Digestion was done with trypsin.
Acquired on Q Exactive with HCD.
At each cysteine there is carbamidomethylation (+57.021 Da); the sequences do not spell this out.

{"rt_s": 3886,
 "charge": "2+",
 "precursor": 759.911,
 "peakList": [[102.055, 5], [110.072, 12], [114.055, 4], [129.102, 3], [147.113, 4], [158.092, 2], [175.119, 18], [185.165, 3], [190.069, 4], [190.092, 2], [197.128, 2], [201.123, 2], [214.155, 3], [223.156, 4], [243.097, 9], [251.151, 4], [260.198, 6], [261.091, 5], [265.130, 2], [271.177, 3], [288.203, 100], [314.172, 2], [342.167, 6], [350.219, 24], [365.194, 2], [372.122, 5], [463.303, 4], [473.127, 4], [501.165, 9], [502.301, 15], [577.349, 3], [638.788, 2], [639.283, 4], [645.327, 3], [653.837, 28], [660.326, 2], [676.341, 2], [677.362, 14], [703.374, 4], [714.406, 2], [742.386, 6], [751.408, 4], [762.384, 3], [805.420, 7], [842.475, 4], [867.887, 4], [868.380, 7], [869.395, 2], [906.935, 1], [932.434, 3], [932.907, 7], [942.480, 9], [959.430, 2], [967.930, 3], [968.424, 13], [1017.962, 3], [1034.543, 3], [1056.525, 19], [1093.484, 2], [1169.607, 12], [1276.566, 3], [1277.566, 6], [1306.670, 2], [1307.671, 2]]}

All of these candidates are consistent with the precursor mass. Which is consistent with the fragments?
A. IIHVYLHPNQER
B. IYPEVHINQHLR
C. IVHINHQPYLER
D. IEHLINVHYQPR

Chosen: C (IVHINHQPYLER).

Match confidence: firm, 99%
Interpreted peaks: 102.055 -> imm E, 110.072 -> imm H, 158.092 -> y1-NH3, 175.119 -> y1, 185.165 -> a2, 350.219 -> b3, 365.194 -> internal HIN, 463.303 -> b4, 577.349 -> b5, 645.327 -> y10-NH3++, 653.837 -> y10++, 677.362 -> y5, 703.374 -> y11++, 714.406 -> b6, 805.420 -> y6, 942.480 -> y7, 1056.525 -> y8, 1169.607 -> y9, 1306.670 -> y10, 1307.671 -> y10 isotope